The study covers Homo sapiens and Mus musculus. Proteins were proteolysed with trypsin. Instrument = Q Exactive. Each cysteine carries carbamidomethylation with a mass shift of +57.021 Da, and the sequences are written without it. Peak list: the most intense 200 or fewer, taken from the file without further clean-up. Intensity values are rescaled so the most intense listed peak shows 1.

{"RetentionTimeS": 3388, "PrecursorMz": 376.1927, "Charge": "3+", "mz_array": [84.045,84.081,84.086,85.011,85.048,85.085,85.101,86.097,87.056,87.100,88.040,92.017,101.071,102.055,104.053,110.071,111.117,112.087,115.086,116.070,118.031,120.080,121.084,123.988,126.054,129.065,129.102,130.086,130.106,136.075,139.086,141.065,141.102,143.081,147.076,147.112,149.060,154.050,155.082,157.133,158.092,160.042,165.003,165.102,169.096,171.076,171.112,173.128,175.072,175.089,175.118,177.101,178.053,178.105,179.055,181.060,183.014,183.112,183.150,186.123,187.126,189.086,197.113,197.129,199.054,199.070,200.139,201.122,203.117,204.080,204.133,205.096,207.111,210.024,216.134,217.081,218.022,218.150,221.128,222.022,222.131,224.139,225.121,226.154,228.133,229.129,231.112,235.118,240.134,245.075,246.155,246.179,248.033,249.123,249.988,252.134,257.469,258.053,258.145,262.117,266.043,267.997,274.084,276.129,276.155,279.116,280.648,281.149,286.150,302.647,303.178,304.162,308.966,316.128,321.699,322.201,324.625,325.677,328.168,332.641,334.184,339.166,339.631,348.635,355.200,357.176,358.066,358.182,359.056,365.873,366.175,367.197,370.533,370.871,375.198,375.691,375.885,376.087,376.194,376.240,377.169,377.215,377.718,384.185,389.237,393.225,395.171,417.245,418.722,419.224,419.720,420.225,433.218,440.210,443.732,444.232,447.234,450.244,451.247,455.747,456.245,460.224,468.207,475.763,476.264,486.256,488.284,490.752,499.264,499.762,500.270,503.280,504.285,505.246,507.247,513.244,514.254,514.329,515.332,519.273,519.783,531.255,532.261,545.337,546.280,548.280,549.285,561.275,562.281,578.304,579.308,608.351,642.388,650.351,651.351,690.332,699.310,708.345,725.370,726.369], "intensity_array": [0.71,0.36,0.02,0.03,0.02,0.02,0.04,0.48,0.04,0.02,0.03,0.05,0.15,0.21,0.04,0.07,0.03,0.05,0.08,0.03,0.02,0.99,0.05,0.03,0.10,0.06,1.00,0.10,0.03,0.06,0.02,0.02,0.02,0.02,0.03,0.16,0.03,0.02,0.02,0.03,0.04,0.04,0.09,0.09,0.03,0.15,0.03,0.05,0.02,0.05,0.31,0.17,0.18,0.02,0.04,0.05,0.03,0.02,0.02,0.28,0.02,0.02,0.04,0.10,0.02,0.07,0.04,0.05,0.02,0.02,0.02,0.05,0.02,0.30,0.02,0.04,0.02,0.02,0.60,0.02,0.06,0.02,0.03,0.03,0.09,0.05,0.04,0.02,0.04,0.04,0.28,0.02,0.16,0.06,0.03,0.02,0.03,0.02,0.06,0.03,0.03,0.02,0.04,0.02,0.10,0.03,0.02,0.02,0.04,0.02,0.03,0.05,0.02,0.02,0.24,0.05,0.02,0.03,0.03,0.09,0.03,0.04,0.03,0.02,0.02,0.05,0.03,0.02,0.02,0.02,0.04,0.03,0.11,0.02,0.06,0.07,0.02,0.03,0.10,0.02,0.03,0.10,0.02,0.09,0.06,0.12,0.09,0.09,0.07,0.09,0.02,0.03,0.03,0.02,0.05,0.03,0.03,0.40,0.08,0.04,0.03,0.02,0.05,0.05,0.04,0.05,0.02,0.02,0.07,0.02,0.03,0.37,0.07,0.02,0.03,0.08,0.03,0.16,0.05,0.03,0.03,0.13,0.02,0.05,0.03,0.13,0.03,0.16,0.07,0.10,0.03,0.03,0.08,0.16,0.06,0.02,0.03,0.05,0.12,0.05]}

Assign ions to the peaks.
84.05 is Imm-E-H2O, 84.08 is Imm-K-NH3, 101.07 is Imm-Q, 102.06 is a1+, 112.09 is Imm-R-NH3, 120.08 is Imm-F, 121.08 is Imm-F iso1, 158.09 is y1-NH3+, 175.12 is y1+, 189.09 is a2+, 197.11 is y3++, 199.07 is b2-H2O+, 217.08 is b2+, 229.13 is y2-NH3+, 246.16 is y2+, 339.17 is b6++, 376.19 is prec+++, 384.19 is b4-H2O+, 393.23 is y3+, 418.72 is y7-NH3++, 420.23 is internal SGKF, 433.22 is y4-NH3+, 447.23 is y8-NH3++, 450.24 is y4+, 451.25 is y4+ iso1, 455.75 is y8++, 456.25 is y8++ iso1, 490.75 is y9-NH3++, 499.26 is y9++, 499.76 is y9++ iso1, 531.26 is b5-H2O+, 532.26 is b5-H2O+ iso1, 561.28 is y5-NH3+, 562.28 is y5-NH3+ iso1, 578.30 is y5+, 579.31 is y5+ iso1, 708.35 is y6-NH3+, 725.37 is y6+, 726.37 is y6+ iso1

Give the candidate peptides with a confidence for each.
1) ESGKFQGFAR - 99%